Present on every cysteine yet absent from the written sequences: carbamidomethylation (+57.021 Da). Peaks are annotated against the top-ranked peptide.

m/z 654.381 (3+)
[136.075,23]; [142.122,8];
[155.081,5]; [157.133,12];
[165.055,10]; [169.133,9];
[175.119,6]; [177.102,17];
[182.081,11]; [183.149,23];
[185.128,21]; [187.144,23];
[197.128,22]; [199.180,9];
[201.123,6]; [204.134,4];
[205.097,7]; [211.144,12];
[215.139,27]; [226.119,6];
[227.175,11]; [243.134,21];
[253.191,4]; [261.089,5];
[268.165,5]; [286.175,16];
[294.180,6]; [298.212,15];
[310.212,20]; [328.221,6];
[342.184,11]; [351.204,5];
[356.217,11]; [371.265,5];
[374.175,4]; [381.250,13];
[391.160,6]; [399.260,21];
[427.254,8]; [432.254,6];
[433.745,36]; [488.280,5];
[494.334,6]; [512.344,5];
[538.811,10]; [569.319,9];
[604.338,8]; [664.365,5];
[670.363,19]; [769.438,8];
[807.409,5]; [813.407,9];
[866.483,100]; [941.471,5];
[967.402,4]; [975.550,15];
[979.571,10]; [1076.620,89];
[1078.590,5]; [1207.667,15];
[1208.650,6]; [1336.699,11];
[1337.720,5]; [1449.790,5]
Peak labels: y8 (866.483), y10 (1076.620), y8++ (433.745), b2 (215.139), int(PL-CO) (183.149), a2 (187.144), b2-H2O (197.128), int(LE) (243.134), int(IA) (185.128), b4 (399.260), b3-H2O (310.212), y6 (670.363), int(TIA) (286.175), int(IAL) (298.212), y11 (1207.667), b4-H2O (381.250), int(IA-CO) (157.133), int(PL) (211.144), int(LLE) (356.217), int(LL) (227.175), int(MPL) (342.184), y12 (1336.699), y10++ (538.811), y9 (979.571), y5 (569.319), int(LL-CO) (199.180), int(ALLE) (427.254), y7 (769.438), y11++ (604.338), y1 (175.119), b5-H2O (494.334), b3 (328.221), int(VT) (201.123), y4 (432.254), int(EM) (261.089), int(TIA-H2O) (268.165), b5 (512.344), y13 (1449.790), a4 (371.265), int(LEM) (374.175)
Match: ITIALLEMPLPVTHSAVR
Assignment confidence: 0.99
Alternatives: nothing close
Calculated monoisotopic mass: 1960.1180 Da; Bonds covered: 14 of 17; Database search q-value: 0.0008; Observed mass: 1960.121 Da; Specificity: one end was not made by the enzyme

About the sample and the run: Peptides were generated by digestion with trypsin. What were the spectra measured on? Q Exactive Plus.